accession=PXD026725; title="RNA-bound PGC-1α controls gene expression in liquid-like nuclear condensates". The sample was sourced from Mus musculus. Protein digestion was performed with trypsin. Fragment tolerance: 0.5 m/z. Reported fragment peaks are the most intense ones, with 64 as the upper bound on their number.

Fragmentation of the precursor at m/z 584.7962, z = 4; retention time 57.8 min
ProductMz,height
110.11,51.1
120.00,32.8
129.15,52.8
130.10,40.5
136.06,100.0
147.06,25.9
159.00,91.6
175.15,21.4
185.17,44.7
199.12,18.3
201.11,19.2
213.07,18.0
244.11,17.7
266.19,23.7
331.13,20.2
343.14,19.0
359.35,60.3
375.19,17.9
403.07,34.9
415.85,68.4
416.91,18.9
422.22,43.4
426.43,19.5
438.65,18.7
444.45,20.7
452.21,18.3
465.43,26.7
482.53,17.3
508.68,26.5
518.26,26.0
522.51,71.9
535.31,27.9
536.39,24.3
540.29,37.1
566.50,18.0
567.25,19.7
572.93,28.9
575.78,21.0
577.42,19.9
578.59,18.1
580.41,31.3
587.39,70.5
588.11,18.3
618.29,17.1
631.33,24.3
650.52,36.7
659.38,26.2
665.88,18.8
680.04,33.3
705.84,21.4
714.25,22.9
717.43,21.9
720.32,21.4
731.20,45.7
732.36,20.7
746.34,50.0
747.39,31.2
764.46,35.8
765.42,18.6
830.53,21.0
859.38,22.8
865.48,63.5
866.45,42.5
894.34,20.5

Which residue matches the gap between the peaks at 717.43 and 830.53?
Subtraction gives 113.10, which matches the residue mass of leucine or isoleucine (L/I) (113.08).

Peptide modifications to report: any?
None.

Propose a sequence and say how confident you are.
1. HQSNIHLVNEWITNDISSTK | 0.99

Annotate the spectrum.
110.11 = imm(H) | 129.15 = y_1-H2O | 147.06 = y_1 | 159.00 = imm(W) | 266.19 = b_2 | 359.35 = b_6++ | 415.85 = b_7++ | 422.22 = y_4 | 465.43 = b_8++ | 518.26 = y_5-NH3 | 522.51 = b_9++ | 535.31 = y_5 | 650.52 = y_6 | 680.04 = b_11++ | 717.43 = b_6 | 764.46 = y_7 | 765.42 = y_7 isotope | 830.53 = b_7 | 865.48 = y_8 | 866.45 = y_8 isotope